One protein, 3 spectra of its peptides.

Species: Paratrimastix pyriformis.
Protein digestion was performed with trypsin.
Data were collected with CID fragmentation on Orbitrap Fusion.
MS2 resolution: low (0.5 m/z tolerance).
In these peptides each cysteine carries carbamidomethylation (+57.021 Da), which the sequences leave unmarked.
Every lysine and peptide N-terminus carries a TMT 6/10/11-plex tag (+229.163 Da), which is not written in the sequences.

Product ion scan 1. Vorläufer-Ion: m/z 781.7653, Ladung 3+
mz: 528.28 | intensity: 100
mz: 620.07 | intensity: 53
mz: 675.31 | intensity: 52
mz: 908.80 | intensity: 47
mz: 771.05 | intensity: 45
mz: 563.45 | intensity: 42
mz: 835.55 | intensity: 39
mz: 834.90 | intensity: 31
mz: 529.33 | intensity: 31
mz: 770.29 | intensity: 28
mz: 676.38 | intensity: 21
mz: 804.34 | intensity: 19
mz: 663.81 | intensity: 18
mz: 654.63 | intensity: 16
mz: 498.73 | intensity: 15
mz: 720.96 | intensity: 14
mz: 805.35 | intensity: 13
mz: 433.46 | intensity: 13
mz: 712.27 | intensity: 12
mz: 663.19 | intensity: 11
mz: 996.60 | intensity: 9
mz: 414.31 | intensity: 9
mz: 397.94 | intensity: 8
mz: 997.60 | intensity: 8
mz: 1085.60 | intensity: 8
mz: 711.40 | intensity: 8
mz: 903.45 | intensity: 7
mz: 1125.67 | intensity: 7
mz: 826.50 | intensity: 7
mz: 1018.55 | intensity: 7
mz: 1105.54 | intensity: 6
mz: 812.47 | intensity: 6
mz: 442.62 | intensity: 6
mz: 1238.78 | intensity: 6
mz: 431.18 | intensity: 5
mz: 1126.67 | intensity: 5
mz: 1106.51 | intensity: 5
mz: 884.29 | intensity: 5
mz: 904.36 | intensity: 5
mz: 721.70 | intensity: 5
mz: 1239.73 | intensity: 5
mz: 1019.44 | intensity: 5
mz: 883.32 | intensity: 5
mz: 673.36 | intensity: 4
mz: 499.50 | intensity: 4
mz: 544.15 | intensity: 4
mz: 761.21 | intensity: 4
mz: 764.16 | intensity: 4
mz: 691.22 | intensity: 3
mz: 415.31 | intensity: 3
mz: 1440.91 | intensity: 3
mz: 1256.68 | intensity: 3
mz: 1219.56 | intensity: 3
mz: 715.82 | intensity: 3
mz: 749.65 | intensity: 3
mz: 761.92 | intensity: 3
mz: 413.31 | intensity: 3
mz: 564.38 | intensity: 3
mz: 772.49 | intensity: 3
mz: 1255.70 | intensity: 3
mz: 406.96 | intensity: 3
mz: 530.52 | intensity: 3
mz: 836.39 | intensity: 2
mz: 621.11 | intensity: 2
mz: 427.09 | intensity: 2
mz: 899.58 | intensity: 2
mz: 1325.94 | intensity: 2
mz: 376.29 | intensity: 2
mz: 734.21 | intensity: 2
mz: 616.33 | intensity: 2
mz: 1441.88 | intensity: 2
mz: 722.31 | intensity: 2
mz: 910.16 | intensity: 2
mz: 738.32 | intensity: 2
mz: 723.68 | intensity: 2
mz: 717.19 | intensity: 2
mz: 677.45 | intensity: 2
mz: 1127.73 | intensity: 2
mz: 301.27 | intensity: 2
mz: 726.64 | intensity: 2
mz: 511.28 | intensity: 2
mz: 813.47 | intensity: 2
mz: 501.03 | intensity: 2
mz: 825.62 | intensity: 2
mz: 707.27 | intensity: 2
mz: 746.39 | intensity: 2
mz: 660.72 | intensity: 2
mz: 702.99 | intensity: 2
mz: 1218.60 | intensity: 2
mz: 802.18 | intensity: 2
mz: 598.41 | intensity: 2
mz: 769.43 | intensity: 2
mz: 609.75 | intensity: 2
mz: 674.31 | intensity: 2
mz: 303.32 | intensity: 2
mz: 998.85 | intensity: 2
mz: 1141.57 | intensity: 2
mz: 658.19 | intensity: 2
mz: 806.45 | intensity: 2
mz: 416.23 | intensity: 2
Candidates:
1. ALPSLTALELSDVEFPQQR (secure)
Labelled peaks: y3 (431.18), y4 (528.28), y5 (675.31), y6 (804.34), y7 (903.45), y8 (1018.55), y9 (1105.54), y10 (1218.60), b2 (414.31), b5 (711.40), b6 (812.47), b8 (996.60), b8^2 (498.73), b9 (1125.67), b9^2 (563.45), b10 (1238.78), b10^2 (620.07), b11^2 (663.81), b12 (1440.91), b12^2 (720.96), b13^2 (770.29), b14^2 (834.90), b15^2 (908.80), b11-18^2 (654.63), b12-18^2 or b12-17^2 (712.27), b2 isotope (415.31), y4 isotope (529.33), y5 isotope (676.38), b6 isotope (813.47), y7 isotope (904.36), y8 isotope (1019.44), y9 isotope (1106.51), b9 isotope (1126.67), b10 isotope (1239.73), b12 isotope (1441.88)

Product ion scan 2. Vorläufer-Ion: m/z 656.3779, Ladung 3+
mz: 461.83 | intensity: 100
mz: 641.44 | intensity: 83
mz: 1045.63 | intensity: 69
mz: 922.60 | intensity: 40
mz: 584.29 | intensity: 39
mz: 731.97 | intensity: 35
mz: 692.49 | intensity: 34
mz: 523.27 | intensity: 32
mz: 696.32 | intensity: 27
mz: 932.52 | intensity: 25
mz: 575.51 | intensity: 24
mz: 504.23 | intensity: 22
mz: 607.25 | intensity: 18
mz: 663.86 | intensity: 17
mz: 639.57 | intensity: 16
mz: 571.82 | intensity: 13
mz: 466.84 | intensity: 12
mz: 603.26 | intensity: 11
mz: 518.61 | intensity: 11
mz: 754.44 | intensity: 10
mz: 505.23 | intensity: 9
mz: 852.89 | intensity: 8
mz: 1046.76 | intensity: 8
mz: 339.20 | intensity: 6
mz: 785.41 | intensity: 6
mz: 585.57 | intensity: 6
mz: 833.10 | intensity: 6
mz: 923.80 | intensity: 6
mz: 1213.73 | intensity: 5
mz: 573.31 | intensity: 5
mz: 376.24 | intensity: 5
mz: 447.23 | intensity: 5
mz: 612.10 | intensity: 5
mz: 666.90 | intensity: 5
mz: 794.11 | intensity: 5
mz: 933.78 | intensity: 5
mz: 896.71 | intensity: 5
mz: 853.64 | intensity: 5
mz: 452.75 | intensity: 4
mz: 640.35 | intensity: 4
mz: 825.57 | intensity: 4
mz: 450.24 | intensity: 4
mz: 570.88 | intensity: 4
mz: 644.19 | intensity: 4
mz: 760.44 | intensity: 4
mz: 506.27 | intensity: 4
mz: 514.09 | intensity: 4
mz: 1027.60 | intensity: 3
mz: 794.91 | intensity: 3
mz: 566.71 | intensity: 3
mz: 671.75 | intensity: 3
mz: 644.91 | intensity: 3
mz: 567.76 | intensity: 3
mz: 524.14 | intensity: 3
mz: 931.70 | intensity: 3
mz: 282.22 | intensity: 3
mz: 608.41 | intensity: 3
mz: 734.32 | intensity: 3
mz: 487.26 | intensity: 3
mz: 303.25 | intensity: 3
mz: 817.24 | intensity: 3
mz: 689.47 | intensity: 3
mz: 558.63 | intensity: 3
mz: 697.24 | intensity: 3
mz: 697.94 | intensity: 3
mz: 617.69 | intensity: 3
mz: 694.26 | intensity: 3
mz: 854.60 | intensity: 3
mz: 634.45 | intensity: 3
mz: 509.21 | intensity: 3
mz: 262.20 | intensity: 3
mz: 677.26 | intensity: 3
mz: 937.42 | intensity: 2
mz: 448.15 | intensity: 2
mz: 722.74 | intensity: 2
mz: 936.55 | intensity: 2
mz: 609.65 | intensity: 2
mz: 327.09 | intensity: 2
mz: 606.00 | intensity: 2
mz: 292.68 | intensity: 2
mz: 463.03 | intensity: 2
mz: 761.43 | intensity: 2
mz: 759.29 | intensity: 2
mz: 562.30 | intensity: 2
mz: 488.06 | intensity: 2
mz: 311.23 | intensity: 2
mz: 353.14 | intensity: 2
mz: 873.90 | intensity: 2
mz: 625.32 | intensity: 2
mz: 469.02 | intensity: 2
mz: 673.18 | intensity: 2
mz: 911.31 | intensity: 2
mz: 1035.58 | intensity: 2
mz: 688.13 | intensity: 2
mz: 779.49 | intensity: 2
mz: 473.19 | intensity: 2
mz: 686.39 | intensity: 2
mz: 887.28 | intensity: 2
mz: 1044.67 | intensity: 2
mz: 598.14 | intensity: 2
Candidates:
1. TLEPDFLPAIGPAIQR (secure)
Labelled peaks: y4 (487.26), y5 (584.29), y6 (641.44), y7 (754.44), y8 (825.57), y9 (922.60), y9^2 (461.83), y10^2 (518.61), y13^2 (697.94), b3 (573.31), b5 (785.41), b6 (932.52), b6^2 (466.84), b7 (1045.63), b7^2 (523.27), b8^2 (571.82), b9 (1213.73), b9^2 (607.25), b10^2 (663.86), b11^2 (692.49), b7-18 (1027.60), b12-18^2 (731.97), y9 isotope (923.80), b7 isotope (1046.76)

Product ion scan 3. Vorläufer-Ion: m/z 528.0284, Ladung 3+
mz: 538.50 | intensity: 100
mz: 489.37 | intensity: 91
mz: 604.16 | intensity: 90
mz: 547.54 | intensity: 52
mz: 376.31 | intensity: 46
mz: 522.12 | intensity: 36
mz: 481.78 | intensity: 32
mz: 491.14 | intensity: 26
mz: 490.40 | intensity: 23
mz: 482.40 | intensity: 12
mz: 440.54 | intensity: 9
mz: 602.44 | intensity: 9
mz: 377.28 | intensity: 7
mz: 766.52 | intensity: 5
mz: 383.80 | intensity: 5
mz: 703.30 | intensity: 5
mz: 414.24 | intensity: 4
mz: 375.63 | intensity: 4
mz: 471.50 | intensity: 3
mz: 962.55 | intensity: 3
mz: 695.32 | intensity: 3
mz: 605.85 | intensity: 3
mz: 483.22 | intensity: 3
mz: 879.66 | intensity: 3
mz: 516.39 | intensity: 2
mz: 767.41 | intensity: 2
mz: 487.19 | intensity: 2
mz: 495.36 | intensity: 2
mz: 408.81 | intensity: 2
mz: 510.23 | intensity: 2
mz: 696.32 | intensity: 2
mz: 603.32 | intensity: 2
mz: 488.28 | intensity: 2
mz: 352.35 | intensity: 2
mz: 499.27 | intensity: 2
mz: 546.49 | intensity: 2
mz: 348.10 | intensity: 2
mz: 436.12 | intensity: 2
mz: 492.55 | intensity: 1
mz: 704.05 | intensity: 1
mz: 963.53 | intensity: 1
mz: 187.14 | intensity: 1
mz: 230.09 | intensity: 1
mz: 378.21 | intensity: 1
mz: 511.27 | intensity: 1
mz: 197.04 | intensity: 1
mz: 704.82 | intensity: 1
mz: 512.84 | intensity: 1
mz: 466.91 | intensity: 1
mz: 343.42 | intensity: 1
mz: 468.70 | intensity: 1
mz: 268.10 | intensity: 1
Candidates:
1. LALPAALTILK (secure)
Labelled peaks: y1 (376.31), y2 (489.37), y3 (602.44), b2 (414.24), b6 (766.52), b6^2 (383.80), b7 (879.66), b7^2 (440.54), b8^2 (491.14), b9^2 (547.54), b10^2 (604.16), b8-18 (962.55), b8-18^2 (481.78), b9-18^2 (538.50), p-18^3 (522.12), y1 isotope (377.28), y2 isotope (490.40), y3 isotope (603.32), b6 isotope (767.41), b8-18 isotope (963.53)

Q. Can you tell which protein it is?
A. Uncharacterized protein (PAPYR_8162, A0ABQ8UBC9).